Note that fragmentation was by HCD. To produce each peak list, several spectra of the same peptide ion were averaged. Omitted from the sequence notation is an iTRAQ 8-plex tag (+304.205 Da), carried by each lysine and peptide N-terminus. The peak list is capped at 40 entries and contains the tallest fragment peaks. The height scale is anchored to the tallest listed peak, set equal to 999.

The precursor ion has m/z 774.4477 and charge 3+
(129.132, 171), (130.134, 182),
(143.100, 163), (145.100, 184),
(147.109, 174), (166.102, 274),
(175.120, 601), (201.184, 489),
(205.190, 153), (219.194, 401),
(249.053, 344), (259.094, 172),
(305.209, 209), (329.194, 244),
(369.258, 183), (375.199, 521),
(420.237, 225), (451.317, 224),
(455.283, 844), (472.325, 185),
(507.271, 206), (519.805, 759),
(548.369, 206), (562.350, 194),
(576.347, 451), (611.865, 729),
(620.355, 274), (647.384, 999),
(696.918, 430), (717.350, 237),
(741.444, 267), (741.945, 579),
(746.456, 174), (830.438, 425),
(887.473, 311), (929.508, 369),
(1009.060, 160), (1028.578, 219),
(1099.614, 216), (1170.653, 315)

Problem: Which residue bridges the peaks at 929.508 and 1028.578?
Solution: With a residue mass of 99.068, valine (V) matches the gap of 99.070.

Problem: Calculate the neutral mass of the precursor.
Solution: The calculation (m/z − 1.00728) × 3 returns 2320.321 Da.

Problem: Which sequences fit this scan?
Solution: KGDEIAAVVLQVDAER - confident, 99%

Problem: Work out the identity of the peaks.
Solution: y1+ = 175.120 | y3+ = 375.199 | y6+ = 717.350 | y7+ = 830.438 | y8+ = 929.508 | y9+ = 1028.578 | y10+ = 1099.614 | y11+ = 1170.653 | b1++ = 369.258 | b3++ = 455.283 | b4++ = 519.805 | b5++ = 576.347 | b6++ = 611.865 | b7++ = 647.384 | b8++ = 696.918 | b9++ = 746.456 | whole tag = 305.209

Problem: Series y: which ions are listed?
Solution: y1, y3, y6, y7, y8, y9, y10 and y11.